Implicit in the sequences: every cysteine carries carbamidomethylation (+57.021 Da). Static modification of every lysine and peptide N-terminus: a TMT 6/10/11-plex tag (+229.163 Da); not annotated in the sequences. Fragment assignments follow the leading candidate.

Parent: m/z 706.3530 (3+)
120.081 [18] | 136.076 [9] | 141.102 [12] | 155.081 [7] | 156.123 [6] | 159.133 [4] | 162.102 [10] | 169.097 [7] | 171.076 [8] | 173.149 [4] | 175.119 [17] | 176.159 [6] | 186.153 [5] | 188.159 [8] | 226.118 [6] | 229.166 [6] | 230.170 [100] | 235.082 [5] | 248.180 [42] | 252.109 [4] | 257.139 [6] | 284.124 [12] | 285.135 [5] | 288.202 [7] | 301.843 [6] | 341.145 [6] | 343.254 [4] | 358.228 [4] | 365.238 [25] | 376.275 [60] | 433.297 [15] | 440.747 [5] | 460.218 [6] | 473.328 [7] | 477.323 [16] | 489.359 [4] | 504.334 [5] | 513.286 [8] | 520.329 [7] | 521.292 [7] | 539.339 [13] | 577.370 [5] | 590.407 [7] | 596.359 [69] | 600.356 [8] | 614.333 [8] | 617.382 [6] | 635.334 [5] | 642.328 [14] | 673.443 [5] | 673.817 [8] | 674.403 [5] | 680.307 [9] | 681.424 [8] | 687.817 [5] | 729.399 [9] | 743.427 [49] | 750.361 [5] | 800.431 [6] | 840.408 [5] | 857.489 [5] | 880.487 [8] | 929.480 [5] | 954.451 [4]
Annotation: 376.275 = y1 +K | 539.339 = y2 +Y | 596.359 = y3 +G | 743.427 = y4 +F | 880.487 = y5 +H | 440.747 = y5^2 | 513.286 = b3 +PAD | 687.817 = b10^2 | 120.081 = immonium F | 136.076 = immonium Y | 230.170 = whole tag
First choice: PADGFDYQNHFGYK
Reliability: likely
Neutral mass: 2116.037 Da

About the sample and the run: organism=Haliotis discus hannai. Conditions of this sample: run type: fraction series; material: cerebral ganglion; time of day: 00:00 (group D) and 12:00 (group L) mixed in TMT set. Digestion enzyme: trypsin. Fragmentation by HCD; spectra measured on LTQ FT.